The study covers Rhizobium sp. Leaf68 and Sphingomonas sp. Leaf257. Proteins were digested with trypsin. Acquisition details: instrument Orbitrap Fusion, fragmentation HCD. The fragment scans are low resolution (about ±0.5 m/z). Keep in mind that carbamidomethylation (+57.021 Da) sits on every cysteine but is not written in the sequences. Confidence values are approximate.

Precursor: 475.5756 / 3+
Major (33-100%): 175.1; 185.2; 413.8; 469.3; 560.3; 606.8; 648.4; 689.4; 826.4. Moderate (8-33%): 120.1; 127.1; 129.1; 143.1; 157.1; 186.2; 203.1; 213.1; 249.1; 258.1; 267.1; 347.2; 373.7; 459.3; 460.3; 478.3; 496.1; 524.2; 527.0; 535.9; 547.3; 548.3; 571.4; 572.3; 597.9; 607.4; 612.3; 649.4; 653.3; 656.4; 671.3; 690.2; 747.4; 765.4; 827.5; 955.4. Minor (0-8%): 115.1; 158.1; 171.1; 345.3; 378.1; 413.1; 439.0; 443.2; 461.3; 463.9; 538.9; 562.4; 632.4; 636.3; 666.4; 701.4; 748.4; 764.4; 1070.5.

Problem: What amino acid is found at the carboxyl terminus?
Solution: It is arginine (R).

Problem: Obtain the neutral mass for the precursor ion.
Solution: A neutral mass of 1423.705 Da follows from (m/z − 1.00728) × 3.

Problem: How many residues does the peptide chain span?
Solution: It contains 13 residues.

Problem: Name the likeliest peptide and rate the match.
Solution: IVAADEHETNGIR (firm)

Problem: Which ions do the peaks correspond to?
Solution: 185.2 = a_2; 606.8 = y_11^2; 689.4 = y_6; 413.8 = y_7^2; 175.1 = y_1; 560.3 = y_5; 826.4 = y_7; 571.4 = y_10^2; 535.9 = y_9^2; 157.1 = y_1-H2O; 597.9 = y_11-H2O^2; 213.1 = b_2; 656.4 = y_12^2; 478.3 = y_8^2; 690.2 = y_6 13C; 459.3 = y_4; 827.5 = y_7 13C; 955.4 = y_8; 671.3 = y_6-H2O; 562.4 = y_10-H2O^2; 1070.5 = y_9

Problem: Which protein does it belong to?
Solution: 3-dehydroquinate synthase (aroB, A0ABU5LLA9, Sphingomonas sanguinis), residues 229 to 241 (not unique: other genes encoding it, 1).